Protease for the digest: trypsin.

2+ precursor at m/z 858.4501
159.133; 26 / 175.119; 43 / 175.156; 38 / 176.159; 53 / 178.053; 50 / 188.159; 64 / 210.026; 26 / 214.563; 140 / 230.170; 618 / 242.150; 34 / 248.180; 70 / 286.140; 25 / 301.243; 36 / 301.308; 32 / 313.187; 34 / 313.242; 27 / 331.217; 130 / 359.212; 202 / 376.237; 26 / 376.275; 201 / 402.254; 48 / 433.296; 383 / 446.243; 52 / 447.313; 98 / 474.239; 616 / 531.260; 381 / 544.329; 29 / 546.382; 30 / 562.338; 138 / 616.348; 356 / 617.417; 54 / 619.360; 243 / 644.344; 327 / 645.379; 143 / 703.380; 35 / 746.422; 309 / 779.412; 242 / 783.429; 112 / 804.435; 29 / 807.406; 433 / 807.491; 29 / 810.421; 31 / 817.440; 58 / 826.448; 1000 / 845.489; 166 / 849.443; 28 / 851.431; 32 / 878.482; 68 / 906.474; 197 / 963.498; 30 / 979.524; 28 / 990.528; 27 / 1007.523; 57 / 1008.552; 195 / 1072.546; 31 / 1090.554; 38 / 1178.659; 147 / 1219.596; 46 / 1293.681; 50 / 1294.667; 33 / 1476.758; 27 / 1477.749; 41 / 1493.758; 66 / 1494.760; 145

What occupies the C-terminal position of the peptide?
Lysine, written K.

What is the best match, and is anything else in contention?
[TMT6plex]-EDGIYVTM[Oxidation]EGK[TMT6plex], 99%

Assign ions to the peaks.
376.275 -> y1; 433.296 -> y2; 562.338 -> y3; 810.421 -> y5; 1072.546 -> y7; 359.212 -> b1; 474.239 -> b2; 531.260 -> b3; 644.344 -> b4; 807.406 -> b5; 906.474 -> b6; 1007.523 -> b7; 544.329 -> y3-H2O; 645.379 -> y4-CH4SO; 746.422 -> y5-CH4SO; 845.489 -> y6-CH4SO; 1008.552 -> y7-CH4SO; 1178.659 -> y9-CH4SO; 1293.681 -> y10-CH4SO; 1090.554 -> b8-CH4SO; 1219.596 -> b9-CH4SO; 331.217 -> a1; 446.243 -> a2; 616.348 -> a4; 779.412 -> a5; 878.482 -> a6; 979.524 -> a7; 826.448 -> p-CH4SO++; 849.443 -> p-H2O++; 286.140 -> int DGI; 230.170 -> cleaved tag

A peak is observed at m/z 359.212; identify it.
You are looking at b1 at m/z 359.212, which corresponds to the first residue (E), charge 1+.